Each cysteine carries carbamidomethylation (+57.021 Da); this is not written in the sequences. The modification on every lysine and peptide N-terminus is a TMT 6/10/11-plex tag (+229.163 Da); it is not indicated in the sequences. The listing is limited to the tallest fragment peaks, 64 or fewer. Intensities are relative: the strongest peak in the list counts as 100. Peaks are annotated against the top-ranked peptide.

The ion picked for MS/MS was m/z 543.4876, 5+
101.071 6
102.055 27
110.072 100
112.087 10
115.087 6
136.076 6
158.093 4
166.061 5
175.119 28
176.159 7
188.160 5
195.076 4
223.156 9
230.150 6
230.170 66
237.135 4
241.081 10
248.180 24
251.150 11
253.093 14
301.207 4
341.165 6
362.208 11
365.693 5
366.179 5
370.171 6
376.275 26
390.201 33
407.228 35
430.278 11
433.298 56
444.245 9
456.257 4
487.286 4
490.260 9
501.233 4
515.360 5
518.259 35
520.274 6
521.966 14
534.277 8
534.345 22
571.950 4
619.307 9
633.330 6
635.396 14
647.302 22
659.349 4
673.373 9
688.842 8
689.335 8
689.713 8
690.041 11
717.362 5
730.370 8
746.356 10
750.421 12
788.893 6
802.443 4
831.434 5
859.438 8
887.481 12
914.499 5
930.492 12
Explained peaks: 376.275 y1, 433.298 y2, 534.345 y3, 635.396 y4, 750.421 y5, 887.481 y6, 444.245 y6++, 689.713 y14+++, 390.201 b1, 518.259 b2, 647.302 b3, 688.842 b7++, 788.893 b9++, 571.950 b10+++, 501.233 b2-NH3, 730.370 b8-H2O++, 362.208 a1, 490.260 a2, 619.307 a3, 223.156 internal HI-CO, 237.135 internal VH, 251.150 internal HI, 253.093 internal HD, 366.179 internal IHD, 930.492 internal PCKDTV, 101.071 imm(Q), 102.055 imm(E), 110.072 imm(H), 230.170 tag ion
Proposed peptide: CQEPCKDTVHIHDTTGK
Probability correct: 0.99
Modifications: only the fixed ones | Error: +3.1 ppm | Cleavages seen: 12 of 16 | Protein match: Fibrinogen gamma chain (FGG, A0A8P0TNR1) | Location: 161-177 | Species: Canis lupus | Measured neutral mass: 2712.402 Da | Order taken from the database: P4-D7, T8-V9

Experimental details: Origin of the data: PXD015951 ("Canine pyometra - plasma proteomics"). Sample from Canis lupus familiaris. Conditions of this sample: material: blood plasma. The sample was digested using trypsin. Measured on Q Exactive Plus.